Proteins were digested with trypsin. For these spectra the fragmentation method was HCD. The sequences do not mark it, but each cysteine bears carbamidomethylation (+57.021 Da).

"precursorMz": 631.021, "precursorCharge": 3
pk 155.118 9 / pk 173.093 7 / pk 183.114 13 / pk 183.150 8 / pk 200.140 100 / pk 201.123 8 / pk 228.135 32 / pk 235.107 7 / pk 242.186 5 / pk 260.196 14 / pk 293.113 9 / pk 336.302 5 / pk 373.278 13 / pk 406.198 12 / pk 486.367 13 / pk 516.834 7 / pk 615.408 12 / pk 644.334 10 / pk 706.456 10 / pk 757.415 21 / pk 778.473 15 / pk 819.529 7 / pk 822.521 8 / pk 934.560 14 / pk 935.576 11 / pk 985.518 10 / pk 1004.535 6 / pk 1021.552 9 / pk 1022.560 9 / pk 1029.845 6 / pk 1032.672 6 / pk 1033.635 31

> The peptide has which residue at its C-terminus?
Lysine, i.e. K.

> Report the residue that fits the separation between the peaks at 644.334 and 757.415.
They sit 113.081 apart, and that matches leucine or isoleucine (L/I) (residue mass 113.084).

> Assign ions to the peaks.
173.09 → b(2)
242.19 → y(2)-H2O
260.20 → y(2)
373.28 → y(3)
406.20 → internal YEI
486.37 → y(4)
615.41 → y(5)
644.33 → b(6)
757.42 → b(7)
778.47 → y(6)
985.52 → b(9)
1004.54 → y(8)-NH3
1021.55 → y(8)
1022.56 → y(8) isotope

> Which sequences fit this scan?
- ATDLKDILDQYEILIK, 99%

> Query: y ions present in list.
y2, y3, y4, y5, y6 and y8.

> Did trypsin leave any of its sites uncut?
No cut occurred after K5, so the count is 1.

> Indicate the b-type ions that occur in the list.
b2, b6, b7 and b9.

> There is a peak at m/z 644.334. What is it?
Identity of m/z 644.334: b(6) - the first 6 residues (ATDLKD), charge 1+.